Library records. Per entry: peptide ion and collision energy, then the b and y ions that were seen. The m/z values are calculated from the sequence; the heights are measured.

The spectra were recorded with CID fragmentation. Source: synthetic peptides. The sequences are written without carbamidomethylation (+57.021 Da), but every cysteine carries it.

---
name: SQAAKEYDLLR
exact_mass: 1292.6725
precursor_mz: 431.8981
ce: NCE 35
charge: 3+
mz_values: [216.098,287.135,288.203,401.287,447.204,468.761,504.280,516.314,539.798,679.377]
intensity_values: [160,30,30,40,10,20,130,40,1000,10]
label: ["b2","b3","y2","y3","b8++","y7++","y8++","y4","y9++","y5"]

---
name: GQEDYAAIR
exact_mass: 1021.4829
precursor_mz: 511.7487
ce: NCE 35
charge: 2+
mz_values: [175.119,186.087,288.203,315.130,354.687,359.240,419.209,430.157,483.238,593.220,664.257,708.367,735.294,837.410,848.378]
intensity_values: [100,250,150,130,20,240,90,400,320,370,150,400,110,1000,160]
label: ["y1","b2","y2","b3","y6++","y3","y7++","b4","y8++","b5","b6","y6","b7","y7","b8"]

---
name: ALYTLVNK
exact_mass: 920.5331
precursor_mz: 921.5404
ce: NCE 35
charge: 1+
mz_values: [261.156,348.192,360.224,449.239,473.308,562.324,574.356,661.392,737.419,775.435,850.503]
intensity_values: [69,121,914,586,535,1000,759,793,655,155,69]
label: ["y2","b3","y3","b4","y4","b5","y5","b6","y6","b7","y7"]